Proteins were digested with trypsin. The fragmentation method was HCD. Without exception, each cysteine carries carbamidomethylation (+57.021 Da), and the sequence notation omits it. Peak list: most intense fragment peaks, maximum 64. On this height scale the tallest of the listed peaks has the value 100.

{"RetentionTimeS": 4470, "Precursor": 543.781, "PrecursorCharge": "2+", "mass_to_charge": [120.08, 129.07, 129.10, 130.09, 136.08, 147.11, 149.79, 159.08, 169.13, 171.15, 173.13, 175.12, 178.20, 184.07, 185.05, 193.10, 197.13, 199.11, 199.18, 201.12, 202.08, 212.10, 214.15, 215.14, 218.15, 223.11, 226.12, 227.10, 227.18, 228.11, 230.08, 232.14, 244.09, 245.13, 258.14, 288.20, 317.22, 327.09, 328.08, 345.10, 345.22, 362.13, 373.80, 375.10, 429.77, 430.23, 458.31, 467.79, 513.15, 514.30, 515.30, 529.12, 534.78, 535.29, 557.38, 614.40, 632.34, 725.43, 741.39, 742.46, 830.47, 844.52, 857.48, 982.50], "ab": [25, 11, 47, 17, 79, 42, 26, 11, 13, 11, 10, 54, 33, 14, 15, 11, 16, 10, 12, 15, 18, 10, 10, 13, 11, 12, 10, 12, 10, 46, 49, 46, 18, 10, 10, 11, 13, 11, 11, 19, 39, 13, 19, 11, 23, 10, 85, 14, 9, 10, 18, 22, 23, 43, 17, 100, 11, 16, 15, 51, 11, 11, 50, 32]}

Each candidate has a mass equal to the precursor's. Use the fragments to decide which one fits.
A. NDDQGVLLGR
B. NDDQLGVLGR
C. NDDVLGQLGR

A - NDDQGVLLGR. Matched b and y ions by option: 10 for A, 8 for B and 7 for C.

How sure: confident
What each peak is:
y1: 175.12
internal-LL-CO: 199.18
a2: 202.08
internal-LL: 227.18
b2: 230.08
y2: 232.14
internal-DQ: 244.09
b3-H2O: 327.09
b3-NH3: 328.08
b3: 345.10
y3: 345.22
y4: 458.31
b5-NH3: 513.15
p-H2O 2+: 534.78
y5: 557.38
y6: 614.40
y7-NH3: 725.43
y7: 742.46
y8: 857.48